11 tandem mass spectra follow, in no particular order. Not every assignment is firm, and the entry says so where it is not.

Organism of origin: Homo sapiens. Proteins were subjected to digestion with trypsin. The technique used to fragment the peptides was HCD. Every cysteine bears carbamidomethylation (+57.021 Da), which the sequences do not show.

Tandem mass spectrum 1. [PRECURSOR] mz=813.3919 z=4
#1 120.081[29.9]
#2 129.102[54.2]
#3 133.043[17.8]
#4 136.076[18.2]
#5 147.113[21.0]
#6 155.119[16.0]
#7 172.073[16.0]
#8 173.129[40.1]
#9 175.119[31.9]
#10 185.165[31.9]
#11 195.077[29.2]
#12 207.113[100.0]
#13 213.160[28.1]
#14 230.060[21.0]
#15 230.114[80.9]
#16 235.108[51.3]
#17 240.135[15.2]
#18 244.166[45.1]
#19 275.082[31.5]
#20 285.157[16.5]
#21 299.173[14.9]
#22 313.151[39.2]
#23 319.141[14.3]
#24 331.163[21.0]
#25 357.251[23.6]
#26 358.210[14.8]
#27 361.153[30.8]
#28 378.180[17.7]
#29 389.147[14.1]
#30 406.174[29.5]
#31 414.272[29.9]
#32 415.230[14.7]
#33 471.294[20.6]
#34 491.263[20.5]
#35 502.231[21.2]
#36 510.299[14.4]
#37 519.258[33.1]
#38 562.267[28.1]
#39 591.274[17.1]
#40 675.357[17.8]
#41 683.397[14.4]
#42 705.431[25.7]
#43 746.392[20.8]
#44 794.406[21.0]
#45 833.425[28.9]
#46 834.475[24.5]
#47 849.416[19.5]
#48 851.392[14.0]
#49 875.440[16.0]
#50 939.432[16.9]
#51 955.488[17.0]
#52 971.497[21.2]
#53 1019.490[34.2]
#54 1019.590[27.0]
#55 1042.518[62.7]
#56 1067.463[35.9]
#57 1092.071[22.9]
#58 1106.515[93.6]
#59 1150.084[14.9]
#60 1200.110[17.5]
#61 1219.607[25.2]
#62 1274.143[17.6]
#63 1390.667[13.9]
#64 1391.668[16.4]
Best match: TQTVCN[Deamidated]FTDGALVQHQEWDGKESTITRK, probability 0.80; alternatively TQTVCNFTDGALVQHQEWDGKESTITRK picked at isotope +1, probability 0.10
Peak labels, assuming the first: F immonium = 120.081 | y1-H2O = 129.102 | C(cam) immonium = 133.043 | y1 = 147.113 | b2 = 230.114 | b3-H2O = 313.151 | b3 = 331.163 | TVC internal = 361.153 | y9++ = 510.299 | y6 = 705.431 | y7 = 834.475 | y16++ = 971.497 | y9 = 1019.590 | y19++ = 1092.071 | y21++ = 1200.110

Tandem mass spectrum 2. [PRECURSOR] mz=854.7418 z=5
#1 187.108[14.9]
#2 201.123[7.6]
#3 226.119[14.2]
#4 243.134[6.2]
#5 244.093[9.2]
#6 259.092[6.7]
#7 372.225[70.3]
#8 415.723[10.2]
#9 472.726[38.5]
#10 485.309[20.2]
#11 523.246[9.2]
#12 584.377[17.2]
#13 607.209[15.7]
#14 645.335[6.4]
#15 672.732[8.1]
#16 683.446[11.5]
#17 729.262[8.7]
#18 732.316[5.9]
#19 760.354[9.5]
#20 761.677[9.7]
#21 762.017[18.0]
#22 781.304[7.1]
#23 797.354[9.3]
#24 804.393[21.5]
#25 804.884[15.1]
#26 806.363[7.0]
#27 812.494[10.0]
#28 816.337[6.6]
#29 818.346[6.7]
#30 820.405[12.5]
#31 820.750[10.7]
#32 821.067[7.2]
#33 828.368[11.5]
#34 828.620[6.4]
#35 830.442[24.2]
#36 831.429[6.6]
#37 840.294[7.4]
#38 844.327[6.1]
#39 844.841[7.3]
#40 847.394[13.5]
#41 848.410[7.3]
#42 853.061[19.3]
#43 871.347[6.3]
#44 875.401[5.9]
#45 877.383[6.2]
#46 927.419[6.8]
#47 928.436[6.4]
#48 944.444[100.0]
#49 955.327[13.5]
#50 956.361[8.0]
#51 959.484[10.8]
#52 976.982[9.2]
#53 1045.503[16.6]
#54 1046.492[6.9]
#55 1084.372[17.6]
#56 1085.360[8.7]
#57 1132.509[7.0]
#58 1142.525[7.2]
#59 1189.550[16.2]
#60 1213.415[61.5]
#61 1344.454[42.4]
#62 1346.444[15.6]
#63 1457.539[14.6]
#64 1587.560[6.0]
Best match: DLHDDDEDEEMLETADGESMNTEESNQGSTPSDQQQNK picked at isotope +1, probability 0.50; alternatively DLHDDDEDEEMLETADGESMNTEESN[Deamidated]QGSTPSDQQQNK, probability 0.15; alternatively DLHDDDEDEEMLETADGESMN[Deamidated]TEESNQGSTPSDQQQNK, probability 0.15; alternatively DLHDDDEDEEMLETADGESMNTEESNQ[Deamidated]GSTPSDQQQNK, probability 0.10
Peak labels, assuming the first: a2 = 201.123 | LE internal = 243.134 | DQ internal = 244.093 | EE internal = 259.092 | y8++ = 472.726 | y9++ = 523.246 | b10++ = 607.209 | y5 = 645.335 | b11++ = 672.732 | b12++ = 729.262 | y6 = 760.354 | b7 = 840.294 | b14++ = 844.327 | y7 = 847.394 | y8-NH3 = 927.419 | y8 = 944.444 | b8 = 955.327 | y9 = 1045.503 | b9 = 1084.372 | y10 = 1132.509 | y11 = 1189.550 | b10 = 1213.415 | b11 = 1344.454 | b12 = 1457.539

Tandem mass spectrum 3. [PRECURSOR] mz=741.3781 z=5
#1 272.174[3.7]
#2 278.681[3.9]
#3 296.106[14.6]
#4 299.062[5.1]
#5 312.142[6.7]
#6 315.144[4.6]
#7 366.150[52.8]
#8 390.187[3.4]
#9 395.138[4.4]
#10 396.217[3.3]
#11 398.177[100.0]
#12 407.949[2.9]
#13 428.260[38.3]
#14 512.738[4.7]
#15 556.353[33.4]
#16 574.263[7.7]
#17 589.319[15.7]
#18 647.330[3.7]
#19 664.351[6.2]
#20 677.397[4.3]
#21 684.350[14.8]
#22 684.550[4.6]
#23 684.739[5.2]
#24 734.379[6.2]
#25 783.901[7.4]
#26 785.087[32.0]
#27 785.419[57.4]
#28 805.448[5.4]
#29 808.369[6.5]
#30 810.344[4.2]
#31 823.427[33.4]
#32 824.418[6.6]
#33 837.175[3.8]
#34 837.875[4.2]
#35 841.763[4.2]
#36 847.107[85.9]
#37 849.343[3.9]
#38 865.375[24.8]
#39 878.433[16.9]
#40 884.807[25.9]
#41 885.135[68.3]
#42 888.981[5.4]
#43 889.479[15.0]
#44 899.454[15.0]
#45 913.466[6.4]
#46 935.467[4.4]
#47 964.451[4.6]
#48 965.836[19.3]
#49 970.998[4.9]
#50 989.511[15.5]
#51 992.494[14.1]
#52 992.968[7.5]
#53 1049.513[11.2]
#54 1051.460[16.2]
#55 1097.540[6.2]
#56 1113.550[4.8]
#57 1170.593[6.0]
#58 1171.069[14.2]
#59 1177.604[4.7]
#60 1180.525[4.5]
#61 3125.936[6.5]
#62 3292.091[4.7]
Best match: GLDKCYAGWLADGSLRYPIVTPRPACGGDKPGVR, probability 0.90
Monoisotopic mass: 3701.8559 Da
Taxon: Homo sapiens
Peak labels: y5++ = 278.681 | AGW internal = 315.144 | CYA internal = 395.138 | b4-H2O = 396.217 | y4 = 428.260 | y5 = 556.353 | b5 = 574.263 | y31^5 = 684.350 | y31^5 M+1 = 684.550 | y14++ = 734.379 | y15++ = 783.901 | y22+++ = 785.087 | y8 = 785.419 | b7 = 808.369 | y23+++ = 823.427 | y24+++ = 847.107 | b8 = 865.375 | y25+++ = 884.807 | y25+++ M+1 = 885.135 | y17++ = 888.981 | y27+++ = 965.836 | y28+++ = 989.511 | b27+++ = 992.494 | b9 = 1051.460 | y11 = 1113.550

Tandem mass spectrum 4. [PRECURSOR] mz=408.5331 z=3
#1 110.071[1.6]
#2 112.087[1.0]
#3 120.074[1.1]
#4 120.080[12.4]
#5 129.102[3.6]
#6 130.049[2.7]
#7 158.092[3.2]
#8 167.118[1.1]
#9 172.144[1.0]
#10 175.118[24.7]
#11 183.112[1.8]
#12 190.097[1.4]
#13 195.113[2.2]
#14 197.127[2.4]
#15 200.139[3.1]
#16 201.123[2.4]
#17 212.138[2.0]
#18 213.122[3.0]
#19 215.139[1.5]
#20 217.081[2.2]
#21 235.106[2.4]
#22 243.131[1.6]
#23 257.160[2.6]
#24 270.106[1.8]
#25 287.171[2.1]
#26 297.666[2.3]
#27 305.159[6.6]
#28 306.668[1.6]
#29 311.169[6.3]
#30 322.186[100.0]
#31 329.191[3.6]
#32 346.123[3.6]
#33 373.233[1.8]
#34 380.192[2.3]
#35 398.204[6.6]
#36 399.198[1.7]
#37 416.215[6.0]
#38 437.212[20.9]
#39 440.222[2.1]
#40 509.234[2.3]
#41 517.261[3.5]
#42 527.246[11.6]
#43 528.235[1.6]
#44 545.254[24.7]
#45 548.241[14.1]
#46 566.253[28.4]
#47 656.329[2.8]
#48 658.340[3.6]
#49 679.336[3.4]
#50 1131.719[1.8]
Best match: KASEEIEDFR, probability 0.99
Monoisotopic mass: 1222.5830 Da
Taxon: Homo sapiens
Peak labels: R-NH3 immonium = 112.087 | F immonium = 120.080 | y1-NH3 = 158.092 | a2 = 172.144 | y1 = 175.118 | b2-NH3 = 183.112 | b2 = 200.139 | EI-CO internal = 215.139 | SE internal = 217.081 | EI internal = 243.131 | b3 = 287.171 | y2-NH3 = 305.159 | y2 = 322.186 | SEE internal = 346.123 | b4-H2O = 398.204 | b4 = 416.215 | y3 = 437.212 | a5 = 517.261 | b5-H2O = 527.246 | b5 = 545.254 | y4-H2O = 548.241 | y4 = 566.253 | b6 = 658.340 | y5 = 679.336

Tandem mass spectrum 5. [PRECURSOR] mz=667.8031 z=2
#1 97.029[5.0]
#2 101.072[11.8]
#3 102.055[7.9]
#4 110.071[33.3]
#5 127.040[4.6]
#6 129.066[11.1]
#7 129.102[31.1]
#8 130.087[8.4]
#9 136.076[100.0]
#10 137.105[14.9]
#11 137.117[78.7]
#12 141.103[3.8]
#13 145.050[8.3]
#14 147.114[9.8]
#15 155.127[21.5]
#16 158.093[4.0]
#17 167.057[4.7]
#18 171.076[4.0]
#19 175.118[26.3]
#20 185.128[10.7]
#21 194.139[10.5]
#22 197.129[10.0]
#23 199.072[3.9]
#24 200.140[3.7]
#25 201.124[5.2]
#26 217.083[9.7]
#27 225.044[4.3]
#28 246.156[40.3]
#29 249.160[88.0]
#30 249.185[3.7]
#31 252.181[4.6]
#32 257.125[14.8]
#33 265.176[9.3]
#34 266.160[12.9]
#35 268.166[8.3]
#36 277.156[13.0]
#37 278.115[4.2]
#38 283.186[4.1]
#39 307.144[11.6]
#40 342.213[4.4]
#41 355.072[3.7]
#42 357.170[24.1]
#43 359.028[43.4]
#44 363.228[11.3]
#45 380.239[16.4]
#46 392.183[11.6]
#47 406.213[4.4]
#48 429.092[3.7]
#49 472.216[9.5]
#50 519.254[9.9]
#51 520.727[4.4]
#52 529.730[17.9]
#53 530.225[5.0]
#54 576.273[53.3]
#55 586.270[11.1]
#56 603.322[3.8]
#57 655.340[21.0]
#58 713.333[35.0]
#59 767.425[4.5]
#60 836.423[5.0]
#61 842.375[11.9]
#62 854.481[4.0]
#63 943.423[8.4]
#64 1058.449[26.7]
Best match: YIDTEHGGSQ[Deamidated]AR, probability 0.99
Monoisotopic mass: 1333.5899 Da
Taxon: Homo sapiens
Peak labels: E immonium = 102.055 | H immonium = 110.071 | Y immonium = 136.076 | y1-NH3 = 158.093 | y1 = 175.118 | DT-H2O internal = 199.072 | DT internal = 217.083 | y2 = 246.156 | a2 = 249.160 | b2 = 277.156 | y7++ = 357.170 | b3 = 392.183 | y9++ = 472.216 | y5 = 519.254 | y10-H2O++ = 520.727 | y10++ = 529.730 | y6 = 576.273 | y11++ = 586.270 | y7 = 713.333 | y8 = 842.375 | y9 = 943.423 | y10 = 1058.449

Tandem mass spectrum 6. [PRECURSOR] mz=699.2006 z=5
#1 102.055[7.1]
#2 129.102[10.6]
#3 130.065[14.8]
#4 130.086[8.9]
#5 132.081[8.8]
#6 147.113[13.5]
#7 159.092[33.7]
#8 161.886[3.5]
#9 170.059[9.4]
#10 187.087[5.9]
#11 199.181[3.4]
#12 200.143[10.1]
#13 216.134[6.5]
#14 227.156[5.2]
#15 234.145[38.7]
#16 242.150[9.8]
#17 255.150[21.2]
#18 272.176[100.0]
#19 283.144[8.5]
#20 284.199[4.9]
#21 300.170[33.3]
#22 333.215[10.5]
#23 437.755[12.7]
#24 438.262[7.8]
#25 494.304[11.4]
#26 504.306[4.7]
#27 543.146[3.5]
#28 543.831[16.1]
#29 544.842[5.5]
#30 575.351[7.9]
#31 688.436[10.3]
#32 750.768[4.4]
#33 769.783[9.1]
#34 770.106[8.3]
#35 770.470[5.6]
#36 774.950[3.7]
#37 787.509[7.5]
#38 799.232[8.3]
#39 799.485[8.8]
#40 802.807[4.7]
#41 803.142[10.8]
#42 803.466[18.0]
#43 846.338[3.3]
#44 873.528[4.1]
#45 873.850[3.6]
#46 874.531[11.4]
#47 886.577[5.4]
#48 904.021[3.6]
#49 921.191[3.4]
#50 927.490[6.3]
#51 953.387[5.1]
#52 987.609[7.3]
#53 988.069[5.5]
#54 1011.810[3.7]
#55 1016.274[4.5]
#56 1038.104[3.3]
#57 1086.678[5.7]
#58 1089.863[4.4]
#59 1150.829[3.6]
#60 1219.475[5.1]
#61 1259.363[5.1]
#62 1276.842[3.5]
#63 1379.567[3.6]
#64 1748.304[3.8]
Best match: WLPRLHALVVGPGLGRDDALLRNVQGILEVSK, probability 0.90
Monoisotopic mass: 3490.9889 Da
Taxon: Homo sapiens
Peak labels: E immonium = 102.055 | y1-H2O = 129.102 | y1-NH3 = 130.086 | y1 = 147.113 | W immonium = 159.092 | y2-H2O = 216.134 | y2 = 234.145 | a2 = 272.176 | ALV internal = 284.199 | b2 = 300.170 | y3 = 333.215 | b7++ = 437.755 | b8++ = 494.304 | PRLH internal = 504.306 | b9++ = 543.831 | y5 = 575.351 | y6 = 688.436 | b21+++ = 750.768 | y22+++ = 769.783 | y14++ = 770.470 | b15-H2O++ = 774.950 | b22+++ = 802.807 | b22+++ M+1 = 803.142 | b6 = 803.466 | b24+++ = 873.850 | b8 = 987.609 | b9 = 1086.678

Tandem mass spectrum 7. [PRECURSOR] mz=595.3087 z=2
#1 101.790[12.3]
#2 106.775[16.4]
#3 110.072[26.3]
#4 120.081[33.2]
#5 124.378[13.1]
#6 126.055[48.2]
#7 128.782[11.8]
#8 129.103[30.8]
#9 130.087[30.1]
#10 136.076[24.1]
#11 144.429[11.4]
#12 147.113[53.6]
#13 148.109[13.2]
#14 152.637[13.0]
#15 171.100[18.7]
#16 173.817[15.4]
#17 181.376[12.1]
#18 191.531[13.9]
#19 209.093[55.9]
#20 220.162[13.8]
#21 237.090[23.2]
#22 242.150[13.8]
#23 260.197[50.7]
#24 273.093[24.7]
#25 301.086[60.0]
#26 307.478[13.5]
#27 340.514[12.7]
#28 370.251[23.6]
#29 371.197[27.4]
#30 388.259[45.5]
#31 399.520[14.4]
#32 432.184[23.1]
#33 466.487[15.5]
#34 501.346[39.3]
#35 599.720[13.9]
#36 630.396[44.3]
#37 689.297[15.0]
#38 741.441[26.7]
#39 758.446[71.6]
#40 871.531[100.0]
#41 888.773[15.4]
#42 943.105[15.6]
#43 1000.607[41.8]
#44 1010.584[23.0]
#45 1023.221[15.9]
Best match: [Acetyl]-M[Oxidation]ELQEIQLK, probability 0.50; alternatively [Acetyl]-M[Oxidation]EIQEIQLK, probability 0.50
Peak labels, assuming the first: y1-H2O = 129.103 | y1-NH3 = 130.087 | y1 = 147.113 | y2 = 260.197 | b2-H2O = 301.086 | ELQ internal = 371.197 | y3 = 388.259 | b3 = 432.184 | y4 = 501.346 | y6 = 758.446 | y7 = 871.531

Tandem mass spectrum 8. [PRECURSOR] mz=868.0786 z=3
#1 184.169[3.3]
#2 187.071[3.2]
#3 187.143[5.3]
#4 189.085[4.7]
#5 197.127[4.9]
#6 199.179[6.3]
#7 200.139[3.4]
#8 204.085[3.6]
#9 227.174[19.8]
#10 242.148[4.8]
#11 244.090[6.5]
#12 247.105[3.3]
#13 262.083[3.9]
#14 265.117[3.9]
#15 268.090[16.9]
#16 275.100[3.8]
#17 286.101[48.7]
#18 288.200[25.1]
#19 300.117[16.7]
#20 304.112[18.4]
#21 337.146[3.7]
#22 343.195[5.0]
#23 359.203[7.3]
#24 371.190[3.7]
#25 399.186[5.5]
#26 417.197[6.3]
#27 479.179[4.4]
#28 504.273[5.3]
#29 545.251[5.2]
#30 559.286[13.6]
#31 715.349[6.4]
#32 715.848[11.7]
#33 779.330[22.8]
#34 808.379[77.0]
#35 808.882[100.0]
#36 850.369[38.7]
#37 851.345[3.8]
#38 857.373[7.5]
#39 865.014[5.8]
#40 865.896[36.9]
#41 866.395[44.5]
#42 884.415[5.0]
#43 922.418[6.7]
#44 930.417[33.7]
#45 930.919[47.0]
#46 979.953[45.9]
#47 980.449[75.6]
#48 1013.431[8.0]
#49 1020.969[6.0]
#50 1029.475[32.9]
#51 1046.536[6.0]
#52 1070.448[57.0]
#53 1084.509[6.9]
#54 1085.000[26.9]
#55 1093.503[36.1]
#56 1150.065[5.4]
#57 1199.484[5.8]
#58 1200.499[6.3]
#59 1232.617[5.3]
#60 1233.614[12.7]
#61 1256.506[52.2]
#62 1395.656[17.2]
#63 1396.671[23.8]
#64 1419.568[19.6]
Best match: DSTIQVVEN[Deamidated]GESSQGRFSVQMFR, probability 0.85; alternatively other, probability 0.15
Monoisotopic mass: 2601.2129 Da
Taxon: Homo sapiens
Peak labels: b3-H2O = 286.101 | b3 = 304.112 | TIQ internal = 343.195 | b4-H2O = 399.186 | b4 = 417.197 | b5 = 545.251 | y12++ = 715.349 | y14++ = 808.379 | y14++ M+1 = 808.882 | y15-NH3++ = 857.373 | y15++ = 865.896 | y15++ M+1 = 866.395 | y16++ = 930.417 | y16++ M+1 = 930.919 | y17++ = 979.953 | y17++ M+1 = 980.449 | y18-NH3++ = 1020.969 | y18++ = 1029.475 | y19-H2O++ = 1084.509 | y19-NH3++ = 1085.000 | y19++ = 1093.503 | y20++ = 1150.065

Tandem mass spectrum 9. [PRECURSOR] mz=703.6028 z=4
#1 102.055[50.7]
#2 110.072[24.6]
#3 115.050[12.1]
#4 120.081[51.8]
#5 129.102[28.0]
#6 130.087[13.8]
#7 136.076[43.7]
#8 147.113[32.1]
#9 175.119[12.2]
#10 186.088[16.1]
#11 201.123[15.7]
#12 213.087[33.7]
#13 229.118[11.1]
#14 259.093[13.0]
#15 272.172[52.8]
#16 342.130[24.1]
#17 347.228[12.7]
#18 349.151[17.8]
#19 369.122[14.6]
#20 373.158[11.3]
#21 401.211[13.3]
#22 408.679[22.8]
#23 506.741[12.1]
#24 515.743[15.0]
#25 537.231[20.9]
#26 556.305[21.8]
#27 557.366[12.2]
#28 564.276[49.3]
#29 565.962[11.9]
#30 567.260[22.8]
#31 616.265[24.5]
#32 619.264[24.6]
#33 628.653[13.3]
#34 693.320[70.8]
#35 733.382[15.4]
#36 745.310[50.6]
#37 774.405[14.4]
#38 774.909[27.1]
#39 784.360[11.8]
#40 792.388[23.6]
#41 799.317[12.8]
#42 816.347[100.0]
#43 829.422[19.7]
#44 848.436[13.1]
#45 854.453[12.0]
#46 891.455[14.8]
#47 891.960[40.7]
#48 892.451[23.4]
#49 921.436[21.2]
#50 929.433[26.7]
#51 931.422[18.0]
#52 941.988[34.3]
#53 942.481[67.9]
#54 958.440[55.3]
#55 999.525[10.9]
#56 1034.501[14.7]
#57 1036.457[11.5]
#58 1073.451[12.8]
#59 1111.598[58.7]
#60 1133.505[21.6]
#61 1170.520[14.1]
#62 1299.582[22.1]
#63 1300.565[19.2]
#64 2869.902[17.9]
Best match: [Carbamyl]-RSEAEEAITSFNGHKPPGSSEPITVK, probability 0.90
Monoisotopic mass: 2810.3835 Da
Taxon: Homo sapiens
Peak labels: E immonium = 102.055 | H immonium = 110.072 | F immonium = 120.081 | y1-H2O = 129.102 | y1-NH3 = 130.087 | y1 = 147.113 | y3 = 347.228 | SFN internal = 349.151 | b6++ = 373.158 | b7++ = 408.679 | b9-H2O++ = 506.741 | b9++ = 515.743 | y11++ = 556.305 | y5 = 557.366 | b5 = 616.265 | b6 = 745.310 | y15++ = 774.405 | b7-NH3 = 799.317 | b7 = 816.347 | y17++ = 891.455 | b8 = 929.433 | y18++ = 941.988 | y18++ M+1 = 942.481 | y11 = 1111.598

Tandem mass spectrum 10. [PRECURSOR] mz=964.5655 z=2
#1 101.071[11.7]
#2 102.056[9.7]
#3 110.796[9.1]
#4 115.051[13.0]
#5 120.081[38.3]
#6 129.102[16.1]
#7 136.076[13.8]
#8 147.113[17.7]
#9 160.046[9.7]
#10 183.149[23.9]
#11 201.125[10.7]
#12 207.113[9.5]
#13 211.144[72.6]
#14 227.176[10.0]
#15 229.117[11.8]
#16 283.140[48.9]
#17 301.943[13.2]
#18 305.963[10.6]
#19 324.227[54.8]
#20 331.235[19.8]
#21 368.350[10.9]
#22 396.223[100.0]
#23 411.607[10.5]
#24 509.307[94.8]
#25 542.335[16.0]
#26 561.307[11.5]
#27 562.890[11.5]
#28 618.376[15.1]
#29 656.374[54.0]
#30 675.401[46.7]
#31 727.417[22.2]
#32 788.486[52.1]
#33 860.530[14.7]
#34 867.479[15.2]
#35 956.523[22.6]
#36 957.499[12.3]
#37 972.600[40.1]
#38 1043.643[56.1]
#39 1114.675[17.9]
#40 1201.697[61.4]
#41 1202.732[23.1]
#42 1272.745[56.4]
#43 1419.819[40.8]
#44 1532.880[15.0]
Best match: [Carbamyl]-AAPILFASAALALGSSLALK, probability 0.99
Monoisotopic mass: 1927.1142 Da
Taxon: Homo sapiens
Peak labels: b1 = 115.051 | F immonium = 120.081 | y1-H2O = 129.102 | y1 = 147.113 | PI-CO internal = 183.149 | PI internal = 211.144 | IL internal = 227.176 | b3 = 283.140 | PIL internal = 324.227 | y3 = 331.235 | b4 = 396.223 | b5 = 509.307 | PILFA internal = 542.335 | y6 = 618.376 | b6 = 656.374 | y7 = 675.401 | b7 = 727.417 | y8 = 788.486 | b9-H2O = 867.479 | b10 = 956.523 | y10 = 972.600 | y11 = 1043.643 | y12 = 1114.675 | y13 = 1201.697 | y14 = 1272.745 | y15 = 1419.819 | y16 = 1532.880

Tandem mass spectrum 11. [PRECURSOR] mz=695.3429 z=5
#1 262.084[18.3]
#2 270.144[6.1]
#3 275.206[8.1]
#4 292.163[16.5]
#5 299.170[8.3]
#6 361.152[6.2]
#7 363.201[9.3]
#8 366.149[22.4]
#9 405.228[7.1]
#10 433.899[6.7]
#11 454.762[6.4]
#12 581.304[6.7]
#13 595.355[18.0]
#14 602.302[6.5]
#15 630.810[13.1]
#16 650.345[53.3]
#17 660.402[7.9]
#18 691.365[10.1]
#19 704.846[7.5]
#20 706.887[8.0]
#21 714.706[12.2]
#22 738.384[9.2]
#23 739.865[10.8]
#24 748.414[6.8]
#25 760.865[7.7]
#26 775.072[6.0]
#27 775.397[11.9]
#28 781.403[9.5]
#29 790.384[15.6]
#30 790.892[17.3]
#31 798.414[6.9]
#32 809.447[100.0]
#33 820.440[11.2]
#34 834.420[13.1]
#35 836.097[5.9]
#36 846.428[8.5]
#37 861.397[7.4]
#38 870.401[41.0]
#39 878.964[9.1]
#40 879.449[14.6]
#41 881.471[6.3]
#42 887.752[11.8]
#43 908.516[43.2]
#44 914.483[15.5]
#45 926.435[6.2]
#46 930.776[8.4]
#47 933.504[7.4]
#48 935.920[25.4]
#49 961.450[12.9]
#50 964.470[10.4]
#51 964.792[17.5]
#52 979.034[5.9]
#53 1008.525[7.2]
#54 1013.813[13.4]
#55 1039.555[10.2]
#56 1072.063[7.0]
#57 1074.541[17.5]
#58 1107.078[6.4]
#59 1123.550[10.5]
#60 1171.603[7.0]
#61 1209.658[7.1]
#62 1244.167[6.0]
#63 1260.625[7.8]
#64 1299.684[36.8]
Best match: YKAAFTECCQAADKAACLLPKLDELRDEGK picked at isotope +1, probability 0.90
Monoisotopic mass: 3470.6632 Da
Taxon: Homo sapiens
Peak labels: b2 = 292.163 | b3 = 363.201 | y11+++ = 433.899 | b5 = 581.304 | y11++ = 650.345 | y12++ = 706.887 | y19+++ = 714.706 | y20+++ = 738.384 | y22+++ = 834.420 | y7 = 846.428 | y15++ = 878.964 | y23+++ = 887.752 | y16++ = 914.483 | y24+++ = 930.776 | y8 = 961.450 | y25+++ = 964.470 | y9 = 1074.541 | y20++ = 1107.078 | y11 = 1299.684